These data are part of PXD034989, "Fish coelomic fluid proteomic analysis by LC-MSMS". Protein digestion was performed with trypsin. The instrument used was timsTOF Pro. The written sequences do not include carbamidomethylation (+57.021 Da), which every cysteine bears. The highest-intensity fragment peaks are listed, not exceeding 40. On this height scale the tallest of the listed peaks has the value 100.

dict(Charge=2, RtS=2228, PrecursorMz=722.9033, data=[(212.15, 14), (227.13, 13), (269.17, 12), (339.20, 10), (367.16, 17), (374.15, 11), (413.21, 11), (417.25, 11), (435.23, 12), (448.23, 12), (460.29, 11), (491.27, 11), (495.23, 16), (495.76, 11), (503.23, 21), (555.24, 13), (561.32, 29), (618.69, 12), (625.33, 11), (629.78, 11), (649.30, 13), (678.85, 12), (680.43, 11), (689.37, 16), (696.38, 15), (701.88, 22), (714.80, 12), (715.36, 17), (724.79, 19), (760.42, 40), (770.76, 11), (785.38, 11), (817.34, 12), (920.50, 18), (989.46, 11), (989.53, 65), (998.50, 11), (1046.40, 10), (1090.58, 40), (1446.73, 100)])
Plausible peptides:
1. VAALTTQAQLATEK, probability 90%
Elemental formula: C62H109N17O22
Monoisotopic mass: 1443.7933 Da
Explained intensity: 28%
Bond coverage: 6 of 13
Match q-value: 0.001
Residues the ladder does not order: V1-L4, T6-Q7, A11-K14
Fragment ions: y9 at 989.53, y7 at 760.42, y10 at 1090.58, y5 at 561.32, y6 at 689.37, y4 at 448.23